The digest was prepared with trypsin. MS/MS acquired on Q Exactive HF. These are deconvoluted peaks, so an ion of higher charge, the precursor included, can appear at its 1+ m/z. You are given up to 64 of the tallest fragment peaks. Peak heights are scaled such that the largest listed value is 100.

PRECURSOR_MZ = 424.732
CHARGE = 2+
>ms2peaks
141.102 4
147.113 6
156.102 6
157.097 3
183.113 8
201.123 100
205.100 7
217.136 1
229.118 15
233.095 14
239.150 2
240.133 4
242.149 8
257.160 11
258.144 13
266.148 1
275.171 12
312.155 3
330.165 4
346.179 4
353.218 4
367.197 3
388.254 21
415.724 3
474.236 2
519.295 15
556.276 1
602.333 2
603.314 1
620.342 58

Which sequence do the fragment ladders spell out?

The precursor's neutral mass is 847.449 Da, given m/z 424.732 and charge 2+.

From the C-terminus, the y series, with water plus one proton (19.018) as its origin:
y1 147.113: +128.095 = K
y2 275.171: +128.058 = Q
y3 388.254: +113.083 = L/I
y4 519.295: +131.041 = M
y5 620.342: +101.047 = T
The last y ion falls 228.11 short of MH+, which corresponds to perhaps D + L/I, or E + V (order unknown)

b ions, from the N-terminus, starting at a proton (1.007):
b2 229.118: +228.111 = perhaps D + L/I, or E + V, or M + P (order unknown)
b3 330.165: +101.047 = T

Combined: [228.111]TMLQK. These steps give only the mass of each gap. Any L could be I.

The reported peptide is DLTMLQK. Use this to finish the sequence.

- DL: calculated 228.111, observed 228.111
Calculated mass 847.447 Da; observed 847.449 Da.

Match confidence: near certain, 99%
Fragment ions: y1 147.113; a2 201.123; internal TM-CO 205.100; b2 229.118; internal TM 233.095; internal LQ 242.149; y2-H2O 257.160; y2-NH3 258.144; y2 275.171; b3-H2O 312.155; b3 330.165; internal LTM 346.179; y3 388.254; parent-H2O^2 415.724; internal TMLQ 474.236; y4 519.295; b5-H2O 556.276; y5-H2O 602.333; y5-NH3 603.314; y5 620.342